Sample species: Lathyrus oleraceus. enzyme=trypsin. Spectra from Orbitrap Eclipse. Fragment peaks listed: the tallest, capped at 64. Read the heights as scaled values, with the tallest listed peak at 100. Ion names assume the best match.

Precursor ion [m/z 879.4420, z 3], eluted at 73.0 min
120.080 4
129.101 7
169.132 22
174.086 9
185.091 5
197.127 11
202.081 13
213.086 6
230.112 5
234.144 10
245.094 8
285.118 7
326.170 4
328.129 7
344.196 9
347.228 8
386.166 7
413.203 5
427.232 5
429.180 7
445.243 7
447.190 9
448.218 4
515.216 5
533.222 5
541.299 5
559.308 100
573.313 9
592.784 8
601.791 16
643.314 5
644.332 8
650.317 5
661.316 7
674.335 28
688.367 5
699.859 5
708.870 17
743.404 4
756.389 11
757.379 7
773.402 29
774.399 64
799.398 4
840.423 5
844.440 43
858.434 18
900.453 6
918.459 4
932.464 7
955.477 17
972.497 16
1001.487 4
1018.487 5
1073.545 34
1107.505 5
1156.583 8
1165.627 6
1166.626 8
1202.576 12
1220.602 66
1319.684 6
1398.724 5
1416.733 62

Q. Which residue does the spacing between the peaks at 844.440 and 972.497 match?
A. The peaks are 128.057 apart, matching glutamine (Q) with residue mass 128.059.

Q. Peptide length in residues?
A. Peptide length = 24 residues.

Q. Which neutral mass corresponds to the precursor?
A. Using (m/z − 1.00728) × 3, the mass is 2635.304 Da.

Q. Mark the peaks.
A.
y2: 234.144
y3: 347.228
y5: 559.308
y6: 674.335
y7: 773.402
y8: 844.440
y9: 972.497
y10: 1073.545
y12: 1319.684
y13: 1416.733
b2: 202.081
b5: 533.222
b6: 661.316
b7: 774.399
b9: 1018.487
b17^2+: 932.464
y1-H2O: 129.101
y5-H2O: 541.299
y9-NH3: 955.477
y13-H2O: 1398.724
b3-H2O: 285.118
b4-H2O: 386.166
b7-H2O: 756.389
b7-NH3: 757.379
b11-CH4SO: 1156.583
b11-H2O: 1202.576
b11-H2O^2+: 601.791
b12-H2O^2+: 650.317
a2: 174.086
int. PV-CO: 169.132
int. DP-CO: 185.091
int. PV: 197.127
int. DP: 213.086
int. TQ: 230.112
int. PM(ox): 245.094
int. PDL: 326.170
int. PVF: 344.196
int. PDLS: 413.203
int. TPVF: 445.243
int. PM(ox)TT: 447.190
int. FTQA: 448.218
int. PM(ox)TTPV: 643.314
imm. F: 120.080

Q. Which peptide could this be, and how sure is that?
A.
#1 NSTTEKIPM(ox)TTPVFTQAVDPDLSK (99%)

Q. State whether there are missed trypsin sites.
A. Uncut after K6; total 1.

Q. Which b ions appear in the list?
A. b2, b5, b6, b7, b9 and b17.

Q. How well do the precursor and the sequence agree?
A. From the calculated m/z, 879.4423, an error of -0.4 ppm follows.

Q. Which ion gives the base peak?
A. The ion at m/z 559.308 is y5, corresponding to the last 5 residues (PDLSK), charge 1+.